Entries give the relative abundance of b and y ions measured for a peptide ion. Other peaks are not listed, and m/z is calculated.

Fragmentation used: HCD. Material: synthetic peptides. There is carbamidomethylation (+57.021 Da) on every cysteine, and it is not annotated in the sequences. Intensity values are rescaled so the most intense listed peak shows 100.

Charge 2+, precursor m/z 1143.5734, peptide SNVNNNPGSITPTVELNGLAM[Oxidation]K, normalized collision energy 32
202.082,12% b2
301.151,12% b3
365.185,22% y3
415.194,7% b4
529.237,10% b5
535.291,8% y5
643.279,26% b6
649.334,13% y6
762.418,22% y7
822.437,13% y16++
891.460,31% y8
1188.629,100% y11
1289.677,67% y12
1402.761,14% y13
1546.815,9% y15
1643.867,57% y16

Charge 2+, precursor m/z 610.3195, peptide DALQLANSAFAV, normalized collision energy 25
118.086,45% y1
187.071,18% b2
189.123,100% y2
300.155,32% b3
336.192,23% y3
428.214,32% b4
494.261,7% y5
541.298,30% b5
608.304,10% y6
612.335,20% b6
679.341,13% y7
726.378,9% b7
792.425,10% y8
813.410,12% b8
884.447,53% b9
1031.516,38% b10
1102.553,17% b11

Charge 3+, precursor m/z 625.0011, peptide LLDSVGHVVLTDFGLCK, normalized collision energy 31
147.113,5% y1
227.175,33% b2
307.143,14% y2
342.202,8% b3
411.229,5% b8++
420.228,4% y3
477.242,8% y8++
477.249,8% y4
624.317,17% y5
644.840,3% y11++
673.350,7% y12++
722.383,6% b7
739.344,11% y6
766.401,15% y14++
821.452,5% b8
823.914,100% y15++
840.392,18% y7
880.456,33% y16++
920.520,6% b9
953.476,15% y8
1052.544,17% y9
1151.613,10% y10

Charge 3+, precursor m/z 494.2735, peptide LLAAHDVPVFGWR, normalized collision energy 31
175.119,16% y1
227.175,13% b2
283.148,6% y4++
311.171,8% b6++
360.706,3% b7++
361.198,5% y2
381.208,12% y6++
409.232,7% b8++
418.220,40% y3
506.309,3% b5
556.785,22% y9++
565.288,100% y4
592.304,5% y10++
621.336,26% b6
627.823,17% y11++
664.357,25% y5
684.365,9% y12++
720.404,49% b7
761.409,74% y6
860.478,15% y7
916.525,8% b9
975.505,22% y8

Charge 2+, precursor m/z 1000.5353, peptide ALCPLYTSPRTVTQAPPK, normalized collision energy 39
147.113,12% y1
185.128,9% b2
244.166,75% y2
341.218,100% y3
345.159,14% b3
412.255,8% y4
1094.632,5% y10
1181.664,9% y11
1282.711,11% y12
1445.775,10% y13
1558.859,6% y14
1588.815,10% b14
1655.911,17% y15
1659.852,5% b15

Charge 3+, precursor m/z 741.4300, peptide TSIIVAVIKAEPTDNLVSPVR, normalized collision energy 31
175.119,45% y1
186.124,13% y3++
189.087,13% b2
302.171,23% b3
371.240,50% y3
415.255,10% b4
458.272,59% y4
549.301,34% y10++
557.341,80% y5
670.425,12% y6
713.388,78% y13++
769.930,28% y14++
784.468,32% y7
819.465,35% y15++
854.983,63% y16++
899.495,16% y8
904.517,58% y17++
961.060,16% y18++
1000.542,20% y9
1097.595,100% y10
1226.638,38% y11
1297.675,55% y12
1425.770,17% y13

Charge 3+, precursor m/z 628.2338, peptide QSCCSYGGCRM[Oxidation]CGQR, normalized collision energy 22
175.119,1% y1
216.098,9% b2
360.199,1% y3
376.129,14% b3
412.187,6% y6++
492.202,7% y7++
520.713,15% y8++
549.224,100% y9++
630.755,78% y10++
674.271,98% y11++
754.286,70% y12++
834.302,32% y13++
877.818,15% y14++

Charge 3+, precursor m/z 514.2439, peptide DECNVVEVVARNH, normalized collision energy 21
156.077,3% y1
245.077,30% b2
249.133,1% y4++
270.120,1% y2
298.667,2% y5++
348.201,3% y6++
405.107,6% b3
412.722,6% y7++
426.221,1% y3
462.257,24% y8++
497.258,6% y4
511.791,12% y9++
519.150,2% b4
568.812,34% y10++
596.326,5% y5
618.219,5% b5
636.306,1% b11++
648.828,100% y11++
695.395,3% y6
713.349,1% y12++
717.287,1% b6
824.437,3% y7
846.330,1% b7
923.506,1% y8
945.398,1% b8

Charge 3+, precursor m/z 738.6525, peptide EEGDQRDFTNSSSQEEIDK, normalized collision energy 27
147.113,24% y1
259.092,23% b2
262.140,31% y2
316.114,100% b3
375.224,19% y3
381.187,7% y6++
424.703,10% y7++
468.219,8% y8++
504.266,16% y4
511.735,9% y9++
559.199,7% b5
596.747,8% b10++
633.309,28% y5
640.263,7% b11++
715.301,15% b6
761.368,27% y6
828.379,8% y14++
848.400,97% y7
892.408,24% y15++
935.432,81% y8
977.396,10% b8
978.432,91% y17++
1022.464,61% y9
1034.422,8% b18++
1078.444,8% b9
1136.507,41% y10
1237.554,8% y11

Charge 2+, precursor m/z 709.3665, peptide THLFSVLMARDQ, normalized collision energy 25
147.076,82% y1
239.114,89% b2
262.103,24% y2
352.198,69% b3
418.204,8% y3
489.242,13% y4
499.266,17% b4
578.818,12% b10++
586.298,7% b5
620.282,30% y5
636.332,22% b11++
658.843,19% y11++
685.367,11% b6
733.366,33% y6
798.451,16% b7
832.435,22% y7
919.467,47% y8
929.491,13% b8
1066.535,93% y9
1179.619,100% y10

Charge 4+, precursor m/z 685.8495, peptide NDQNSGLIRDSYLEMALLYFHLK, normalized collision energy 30
147.113,10% y1
230.077,26% b2
260.197,12% y2
354.197,5% y5++
358.136,5% b3
397.256,24% y3
410.739,11% y6++
467.281,6% y7++
544.324,35% y4
568.320,10% y9++
682.315,12% b12++
707.388,100% y5
738.857,11% b13++
803.379,30% b14++
820.472,97% y6
904.418,4% b16++
933.556,68% y7
1004.593,46% y8
1006.537,5% y16++
1091.590,4% y18++
1135.633,30% y9
1264.676,12% y10

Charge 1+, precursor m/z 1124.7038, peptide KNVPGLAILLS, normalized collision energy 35
219.134,6% y2
243.145,20% b2
332.218,2% y3
342.214,74% b3
439.266,7% b4
445.302,3% y4
496.288,12% b5
609.372,58% b6
680.409,98% b7
783.497,78% y8
793.493,100% b8
882.566,7% y9
906.577,71% b9
1019.661,45% b10